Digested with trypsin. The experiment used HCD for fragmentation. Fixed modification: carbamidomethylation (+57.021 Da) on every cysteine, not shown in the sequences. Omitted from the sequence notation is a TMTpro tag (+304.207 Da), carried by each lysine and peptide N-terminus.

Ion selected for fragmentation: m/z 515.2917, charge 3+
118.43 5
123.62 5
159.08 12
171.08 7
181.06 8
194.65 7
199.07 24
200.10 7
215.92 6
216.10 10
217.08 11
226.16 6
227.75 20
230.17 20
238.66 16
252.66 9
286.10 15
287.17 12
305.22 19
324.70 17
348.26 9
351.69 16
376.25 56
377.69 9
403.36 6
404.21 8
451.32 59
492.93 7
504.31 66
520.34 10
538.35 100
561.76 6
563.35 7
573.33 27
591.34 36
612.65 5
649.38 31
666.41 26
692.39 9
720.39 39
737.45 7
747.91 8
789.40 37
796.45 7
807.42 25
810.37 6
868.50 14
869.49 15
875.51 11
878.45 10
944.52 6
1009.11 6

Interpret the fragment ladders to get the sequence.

The 3+ precursor at m/z 515.2917 corresponds to a neutral mass of 1542.853 Da.

y series from the C-terminal end, starting value H2O + H+ (19.018):
y1 451.32: +432.30 = K(+304.21)
y2 538.35: +87.03 = S
y3 666.41: +128.06 = Q
y4 737.45: +71.04 = A
Step from the final y ion to the whole peptide (MH+): 806.41 = an unread stretch

b ions read from the N-terminal end; the starting point is a proton (1.007):
b1 376.25: +375.24 = A with the terminal +304.21
b2 504.31: +128.06 = Q
b3 591.34: +87.03 = S
b4 720.39: +129.05 = E
b5 807.42: +87.03 = S
b6 878.45: +71.03 = A
Difference between MH+ less water and the last b ion: 647.40 = an unread stretch

Spectrum assigned to AQSESAQSK (calc. 1542.850 Da).

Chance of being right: 99%
Explained peaks: 159.08 SA internal, 199.07 SE-H2O internal, 200.10 AQ internal, 216.10 QS internal, 217.08 SE internal, 226.16 y1^2+, 305.22 tag ion, 324.70 y3-H2O^2+, 348.26 a1, 376.25 b1, 451.32 y1, 504.31 b2, 520.34 y2-H2O, 538.35 y2, 563.35 a3, 573.33 b3-H2O, 591.34 b3, 649.38 y3-NH3, 666.41 y3, 692.39 a4, 720.39 b4, 737.45 y4, 789.40 b5-H2O, 807.42 b5, 878.45 b6